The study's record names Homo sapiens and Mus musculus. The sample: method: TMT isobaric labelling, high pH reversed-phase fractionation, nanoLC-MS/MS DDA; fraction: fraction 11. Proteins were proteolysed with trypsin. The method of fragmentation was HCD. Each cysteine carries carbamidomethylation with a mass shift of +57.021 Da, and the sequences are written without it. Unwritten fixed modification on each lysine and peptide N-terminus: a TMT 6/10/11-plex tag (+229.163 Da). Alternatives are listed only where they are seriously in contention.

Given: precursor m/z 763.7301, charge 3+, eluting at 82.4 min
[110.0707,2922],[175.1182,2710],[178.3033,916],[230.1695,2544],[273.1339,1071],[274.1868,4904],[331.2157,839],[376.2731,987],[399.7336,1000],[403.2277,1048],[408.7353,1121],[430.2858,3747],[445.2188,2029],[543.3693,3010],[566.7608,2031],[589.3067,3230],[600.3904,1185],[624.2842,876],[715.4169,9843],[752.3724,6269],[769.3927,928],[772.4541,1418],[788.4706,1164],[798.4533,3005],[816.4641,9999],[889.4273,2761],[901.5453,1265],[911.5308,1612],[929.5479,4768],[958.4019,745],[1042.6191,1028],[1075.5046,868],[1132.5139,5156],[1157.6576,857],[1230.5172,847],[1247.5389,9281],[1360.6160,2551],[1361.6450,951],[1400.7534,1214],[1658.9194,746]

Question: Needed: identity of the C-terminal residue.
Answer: Arginine, R.

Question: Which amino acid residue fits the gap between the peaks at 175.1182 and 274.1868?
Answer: The spacing comes out at 99.0686. That corresponds to valine (V), residue mass 99.0684.

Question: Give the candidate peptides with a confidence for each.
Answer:
1. TVLGDTLIDGGEHYWEVR (confidence 0.99)

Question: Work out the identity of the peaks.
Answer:
- immonium H, 110.0707
- y(1), 175.1182
- tag ion, 230.1695
- y(2), 274.1868
- b(1), 331.2157
- y(3), 403.2277
- b(2), 430.2858
- y(6)(2+), 445.2188
- b(3), 543.3693
- y(9)(2+), 566.7608
- y(4), 589.3067
- b(4), 600.3904
- b(5), 715.4169
- y(5), 752.3724
- a(6), 788.4706
- b(6)-H2O, 798.4533
- b(6), 816.4641
- y(6), 889.4273
- b(7)-H2O, 911.5308
- b(7), 929.5479
- y(9), 1132.5139
- b(9), 1157.6576
- y(10)-NH3, 1230.5172
- y(10), 1247.5389
- y(11), 1360.6160
- b(12), 1400.7534

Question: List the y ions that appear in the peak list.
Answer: y1, y2, y3, y4, y5, y6, y9, y10 and y11.

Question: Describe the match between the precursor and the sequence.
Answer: Theoretical m/z 763.7286; mass error +2.0 ppm.

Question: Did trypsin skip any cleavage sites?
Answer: The peptide contains none.